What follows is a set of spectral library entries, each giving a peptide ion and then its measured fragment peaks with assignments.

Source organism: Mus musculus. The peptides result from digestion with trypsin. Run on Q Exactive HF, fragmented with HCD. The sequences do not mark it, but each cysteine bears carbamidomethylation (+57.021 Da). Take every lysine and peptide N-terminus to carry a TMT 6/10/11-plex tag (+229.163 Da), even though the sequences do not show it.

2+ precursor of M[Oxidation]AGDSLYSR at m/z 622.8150
230.170 <100> (tag ion)
248.181 <94>
625.331 <65> (y5)
136.076 <64> (imm Y)
175.119 <48> (y1)
447.312 <44>
643.325 <36> (b5-CH4SO)
556.293 <35> (b4-CH4SO)
756.409 <31> (b6-CH4SO)
590.812 <30> (precursor-CH4SO++)
868.415 <29> (y8)
301.423 <29>
245.124 <27> (y2-NH3)
546.381 <25>
376.276 <24>
1023.491 <23>
350.193 <22>
1022.486 <19>
158.092 <19> (y1-NH3)
151.050 <17>
1026.497 <17>
728.413 <14>
311.081 <14>
866.400 <13>
285.212 <12>
188.160 <12>
797.379 <12> (y7)
398.162 <11>
382.167 <11>
951.450 <11>
408.187 <11> (y3-NH3)
588.198 <10>
919.471 <10> (b7-CH4SO)
330.233 <8>
230.176 <8>
248.187 <7>
725.522 <7>
262.151 <6> (y2)
684.444 <6>
203.183 <6>
615.330 <5>
173.150 <5>
606.209 <5>
225.098 <5>
291.109 <5>
287.228 <5>
273.212 <5>
538.298 <5> (y4)
607.319 <5> (y5-H2O)
186.153 <4>
248.940 <4>
202.118 <4>
210.025 <4>
247.197 <4>
771.472 <4>
223.108 <4>
209.140 <4>
1008.473 <4>
313.207 <4>
290.183 <4>
1006.467 <4>
337.096 <3>
523.179 <3>
683.440 <3>
Assignment confidence: 0.90